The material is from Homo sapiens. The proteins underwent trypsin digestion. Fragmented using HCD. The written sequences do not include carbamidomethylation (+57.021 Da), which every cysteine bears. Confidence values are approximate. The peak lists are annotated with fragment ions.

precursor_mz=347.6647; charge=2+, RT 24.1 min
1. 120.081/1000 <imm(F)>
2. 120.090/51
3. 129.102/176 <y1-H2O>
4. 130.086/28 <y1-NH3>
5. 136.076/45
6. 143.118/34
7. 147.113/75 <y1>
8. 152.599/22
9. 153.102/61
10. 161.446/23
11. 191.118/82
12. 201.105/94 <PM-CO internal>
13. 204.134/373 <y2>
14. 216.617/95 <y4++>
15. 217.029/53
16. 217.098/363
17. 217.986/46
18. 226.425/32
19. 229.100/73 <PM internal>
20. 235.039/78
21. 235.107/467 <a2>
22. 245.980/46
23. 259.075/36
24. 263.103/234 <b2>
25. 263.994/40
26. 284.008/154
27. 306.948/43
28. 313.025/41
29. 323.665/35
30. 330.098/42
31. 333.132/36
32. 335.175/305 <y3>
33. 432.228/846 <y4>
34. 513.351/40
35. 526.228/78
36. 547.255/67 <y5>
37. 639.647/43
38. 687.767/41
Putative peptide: FDPMGK, probability 98%
Modified residues: none | Molecular formula: C31H47N7O9S | Bonds covered: 5 of 5 | Protein match: THO complex subunit 3 (THOC3, Q96J01) | Location: 232-237 | Organism: Homo sapiens | Measured neutral mass: 693.315 Da | Order not fixed by the main ion series: none